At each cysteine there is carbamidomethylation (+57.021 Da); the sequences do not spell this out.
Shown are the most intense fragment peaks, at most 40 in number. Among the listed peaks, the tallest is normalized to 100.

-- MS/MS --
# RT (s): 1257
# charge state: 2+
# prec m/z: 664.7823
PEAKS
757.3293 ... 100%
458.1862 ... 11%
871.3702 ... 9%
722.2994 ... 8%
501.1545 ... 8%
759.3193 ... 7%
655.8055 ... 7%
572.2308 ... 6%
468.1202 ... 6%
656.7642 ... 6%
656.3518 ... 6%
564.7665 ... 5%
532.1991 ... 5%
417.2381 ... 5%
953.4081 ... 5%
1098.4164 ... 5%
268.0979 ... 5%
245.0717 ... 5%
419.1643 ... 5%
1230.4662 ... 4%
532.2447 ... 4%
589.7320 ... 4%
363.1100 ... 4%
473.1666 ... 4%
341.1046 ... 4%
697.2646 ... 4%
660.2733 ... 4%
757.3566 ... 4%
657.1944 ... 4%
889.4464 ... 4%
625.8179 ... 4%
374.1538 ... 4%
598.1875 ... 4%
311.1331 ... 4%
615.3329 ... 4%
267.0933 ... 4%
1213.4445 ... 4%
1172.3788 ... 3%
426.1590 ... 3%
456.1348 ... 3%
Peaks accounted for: [(458.1862, "b4+"), (572.2308, "b5+"), (660.2733, "y4+"), (757.3293, "y5+"), (871.3702, "y6+")]
Best hit: VDENNPEY(+79.97)LR
Confidence: high, 90%
Not ruled out: none found
Modifications: phosphorylation on Y8
Monoisotopic mass: 1327.5446 Da
Intensity explained: 44%
Cleavages seen: 3 of 9
Protein's organism: Homo sapiens
Residues the ladder does not order: V1-N4, E7-R10

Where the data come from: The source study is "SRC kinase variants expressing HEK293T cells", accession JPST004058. Species: Homo sapiens. Proteolytic enzyme: trypsin.